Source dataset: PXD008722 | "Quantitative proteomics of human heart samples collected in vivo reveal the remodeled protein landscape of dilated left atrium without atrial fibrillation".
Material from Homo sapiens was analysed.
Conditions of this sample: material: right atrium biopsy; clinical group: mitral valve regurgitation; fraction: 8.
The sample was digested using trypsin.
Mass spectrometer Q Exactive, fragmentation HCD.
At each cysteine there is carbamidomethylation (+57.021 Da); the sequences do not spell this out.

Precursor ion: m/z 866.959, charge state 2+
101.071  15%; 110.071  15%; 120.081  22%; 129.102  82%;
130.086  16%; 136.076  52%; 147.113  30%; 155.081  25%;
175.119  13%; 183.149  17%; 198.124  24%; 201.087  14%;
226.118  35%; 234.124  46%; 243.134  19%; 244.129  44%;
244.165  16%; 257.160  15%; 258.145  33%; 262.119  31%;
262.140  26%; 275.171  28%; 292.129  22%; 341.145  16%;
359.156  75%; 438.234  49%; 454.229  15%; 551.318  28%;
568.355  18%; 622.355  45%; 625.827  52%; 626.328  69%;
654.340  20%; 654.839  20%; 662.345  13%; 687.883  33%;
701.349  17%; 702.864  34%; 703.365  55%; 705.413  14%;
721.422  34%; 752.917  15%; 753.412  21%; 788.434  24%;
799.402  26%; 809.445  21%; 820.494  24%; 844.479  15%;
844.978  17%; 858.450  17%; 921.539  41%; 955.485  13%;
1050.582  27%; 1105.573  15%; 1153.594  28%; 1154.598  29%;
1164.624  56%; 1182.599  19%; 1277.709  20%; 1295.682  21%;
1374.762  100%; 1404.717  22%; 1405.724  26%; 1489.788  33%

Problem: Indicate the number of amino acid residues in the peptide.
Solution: It contains 15 residues.

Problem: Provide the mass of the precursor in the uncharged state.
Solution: Evaluating 2 × (m/z − 1.00728) gives 1731.903 Da.

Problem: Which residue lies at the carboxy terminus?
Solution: Lysine, i.e. K.

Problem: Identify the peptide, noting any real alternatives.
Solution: N(+0.98)KDPLNETVVALYQK
Certainty: very high
Other contenders: n/a

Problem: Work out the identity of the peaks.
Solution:
- 147.113: y1
- 275.171: y2
- 438.234: y3
- 551.318: y4
- 622.355: y5
- 721.422: y6
- 820.494: y7
- 921.539: y8
- 1050.582: y9
- 1164.624: y10
- 1277.709: y11
- 1374.762: y12
- 687.883: y12²⁺
- 1489.788: y13
- 809.445: y14²⁺
- 244.129: b2
- 359.156: b3
- 1182.599: b11
- 1295.682: b12
- 129.102: y1-H2O
- 130.086: y1-NH3
- 257.160: y2-H2O
- 258.145: y2-NH3
- 226.118: b2-H2O
- 341.145: b3-H2O
- 1154.598: a11
- 858.450: prec-NH3²⁺
- 292.129: internal YQ
- 454.229: internal PLNE
- 101.071: Imm-Q
- 136.076: Imm-Y

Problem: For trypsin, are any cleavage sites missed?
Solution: Yes: after K2 (1 in all).

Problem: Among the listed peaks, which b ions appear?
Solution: b2, b3, b11 and b12.

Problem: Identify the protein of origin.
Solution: Myosin-6 (MYH6, P13533), residues 598 to 612.